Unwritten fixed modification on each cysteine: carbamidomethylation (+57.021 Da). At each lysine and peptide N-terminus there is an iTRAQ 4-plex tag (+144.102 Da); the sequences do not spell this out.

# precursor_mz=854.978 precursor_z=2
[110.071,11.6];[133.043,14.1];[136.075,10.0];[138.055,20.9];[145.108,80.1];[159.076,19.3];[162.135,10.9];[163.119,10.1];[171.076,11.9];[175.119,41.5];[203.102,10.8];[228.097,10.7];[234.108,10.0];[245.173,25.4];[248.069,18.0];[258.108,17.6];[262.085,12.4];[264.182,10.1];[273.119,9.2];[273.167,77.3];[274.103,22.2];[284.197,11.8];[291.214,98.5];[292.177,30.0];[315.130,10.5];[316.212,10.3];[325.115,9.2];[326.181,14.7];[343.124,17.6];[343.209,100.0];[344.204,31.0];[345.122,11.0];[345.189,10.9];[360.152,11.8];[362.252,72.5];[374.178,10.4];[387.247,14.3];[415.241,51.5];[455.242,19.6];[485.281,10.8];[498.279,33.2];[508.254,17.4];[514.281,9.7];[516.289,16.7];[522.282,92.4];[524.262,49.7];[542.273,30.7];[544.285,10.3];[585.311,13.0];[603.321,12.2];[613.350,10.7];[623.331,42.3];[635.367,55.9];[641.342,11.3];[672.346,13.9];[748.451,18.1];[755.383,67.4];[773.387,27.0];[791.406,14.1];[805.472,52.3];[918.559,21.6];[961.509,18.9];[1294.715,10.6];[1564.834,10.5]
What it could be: {"QAATSSTIGLLCAK": "99%"}
Modifications: only the fixed ones
Chemical formula: C67[13C]6H129N19[15N]2O23S
Share of listed intensity explained: 53%
Bond coverage: 12 of 13
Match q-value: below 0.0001
Taxon: Mus musculus
Neutral mass: 1707.941 Da
Annotated peaks: 133.04 = Imm-C(cam) | 145.11 = cleaved tag | 245.17 = a1 | 273.17 = b1 | 284.20 = int(IGL) | 291.21 = y1 | 316.21 = a2 | 344.20 = b2 | 362.25 = y2 | 387.25 = a3 | 415.24 = b3 | 498.28 = b4-H2O | 516.29 = b4 | 522.28 = y3 | 585.31 = b5-H2O | 603.32 = b5 | 635.37 = y4 | 672.35 = b6-H2O | 748.45 = y5 | 773.39 = b7-H2O | 791.41 = b7 | 805.47 = y6 | 918.56 = y7 | 961.51 = b9 | 1294.72 = y11

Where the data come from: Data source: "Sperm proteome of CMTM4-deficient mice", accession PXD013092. The specimen is from Mus musculus. Experimental condition: material: sperm; itraq mix: Cmtm4 knockout and wild type. For digestion, trypsin was used. Recorded on Q Exactive.